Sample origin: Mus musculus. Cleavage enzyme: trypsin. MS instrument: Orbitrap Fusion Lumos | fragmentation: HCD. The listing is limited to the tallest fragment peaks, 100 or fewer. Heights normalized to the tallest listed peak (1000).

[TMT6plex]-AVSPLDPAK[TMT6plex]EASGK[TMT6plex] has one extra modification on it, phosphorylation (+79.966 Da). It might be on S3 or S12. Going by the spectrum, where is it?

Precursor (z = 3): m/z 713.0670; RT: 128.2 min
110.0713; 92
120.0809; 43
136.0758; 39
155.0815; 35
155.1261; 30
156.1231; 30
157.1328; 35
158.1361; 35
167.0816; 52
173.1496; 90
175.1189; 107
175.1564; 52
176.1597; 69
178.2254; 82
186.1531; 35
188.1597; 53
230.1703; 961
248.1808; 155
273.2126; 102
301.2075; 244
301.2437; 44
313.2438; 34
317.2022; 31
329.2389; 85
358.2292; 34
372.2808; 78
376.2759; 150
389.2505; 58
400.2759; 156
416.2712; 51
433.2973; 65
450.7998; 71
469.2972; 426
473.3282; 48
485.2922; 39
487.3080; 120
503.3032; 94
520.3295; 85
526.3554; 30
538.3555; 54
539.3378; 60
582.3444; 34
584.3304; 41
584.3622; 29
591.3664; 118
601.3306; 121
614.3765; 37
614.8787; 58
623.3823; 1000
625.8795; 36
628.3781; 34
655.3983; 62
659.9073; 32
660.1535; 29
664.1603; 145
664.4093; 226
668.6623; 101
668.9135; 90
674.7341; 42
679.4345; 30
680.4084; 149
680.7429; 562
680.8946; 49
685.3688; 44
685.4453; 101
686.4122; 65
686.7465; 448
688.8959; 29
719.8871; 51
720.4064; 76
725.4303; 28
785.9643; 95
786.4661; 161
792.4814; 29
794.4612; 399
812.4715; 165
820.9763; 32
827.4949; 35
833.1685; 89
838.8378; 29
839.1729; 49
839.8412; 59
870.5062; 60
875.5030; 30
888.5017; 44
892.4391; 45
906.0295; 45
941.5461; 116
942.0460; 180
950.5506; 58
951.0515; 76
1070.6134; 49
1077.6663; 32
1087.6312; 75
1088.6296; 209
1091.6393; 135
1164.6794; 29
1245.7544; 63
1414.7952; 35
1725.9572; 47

Site: S3. Peptide: [TMT6plex]-AVS[Phospho]PLDPAK[TMT6plex]EASGK[TMT6plex]. Judged by y4 at 591.3664, y8(2+) at 623.3823 and y11(2+) at 785.9643, the fit is to S3 and not to S12.

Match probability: 0.99
Annotation: 376.2759 = y1; 433.2973 = y2; 520.3295 = y3; 591.3664 = y4; 720.4064 = y5; 1077.6663 = y6; 539.3378 = y6(2+); 1245.7544 = y8; 623.3823 = y8(2+); 680.8946 = y9(2+); 785.9643 = y11(2+); 301.2075 = b1; 400.2759 = b2; 892.4391 = b6; 416.2712 = y2-17; 503.3032 = y3-17; 614.3765 = y8-18(2+); 469.2972 = b3-98; 679.4345 = b5-98; 794.4612 = b6-98; 273.2126 = a1; 372.2808 = a2; 680.4084 = prec-98(3+); 526.3554 = internal PAK[TMT6plex]; 655.3983 = internal PAK[TMT6plex]E; 230.1703 = intact tag; 786.4661 = y11(2+)+i